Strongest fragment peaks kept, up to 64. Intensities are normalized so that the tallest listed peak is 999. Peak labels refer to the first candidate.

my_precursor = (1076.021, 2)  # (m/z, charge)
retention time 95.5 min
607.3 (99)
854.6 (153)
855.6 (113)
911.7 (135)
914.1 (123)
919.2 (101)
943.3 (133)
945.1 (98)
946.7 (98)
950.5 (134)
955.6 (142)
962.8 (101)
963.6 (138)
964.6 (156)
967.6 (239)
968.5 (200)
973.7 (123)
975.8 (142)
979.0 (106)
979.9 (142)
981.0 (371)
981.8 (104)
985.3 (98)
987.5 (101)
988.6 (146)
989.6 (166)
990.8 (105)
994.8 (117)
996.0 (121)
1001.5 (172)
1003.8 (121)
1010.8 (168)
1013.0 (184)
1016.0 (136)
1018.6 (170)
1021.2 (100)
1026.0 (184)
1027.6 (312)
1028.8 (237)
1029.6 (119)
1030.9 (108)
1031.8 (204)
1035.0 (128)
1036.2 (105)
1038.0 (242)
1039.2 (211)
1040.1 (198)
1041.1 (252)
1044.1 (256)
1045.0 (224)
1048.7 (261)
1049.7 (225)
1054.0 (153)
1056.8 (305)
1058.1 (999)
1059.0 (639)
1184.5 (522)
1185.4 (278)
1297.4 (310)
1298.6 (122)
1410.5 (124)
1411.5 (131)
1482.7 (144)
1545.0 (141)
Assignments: 607.3 -> y5, 854.6 -> b8, 950.5 -> b9-NH3, 967.6 -> b9, 1184.5 -> y10, 1185.4 -> y10 13C, 1297.4 -> y11, 1298.6 -> y11 13C, 1410.5 -> y12, 1411.5 -> y12 13C
Likeliest peptide: SLQDIIAILGM[+31.9898]DELSEEDK, probability 0.40 / other, probability 0.60
Observed mass: 2150.027 Da

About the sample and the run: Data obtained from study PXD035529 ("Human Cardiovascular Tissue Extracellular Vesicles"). Enzyme: trypsin. Fragment spectra were generated by CID and measured on Orbitrap Fusion Lumos. Fragment masses are of low resolution, good to about 0.5 m/z.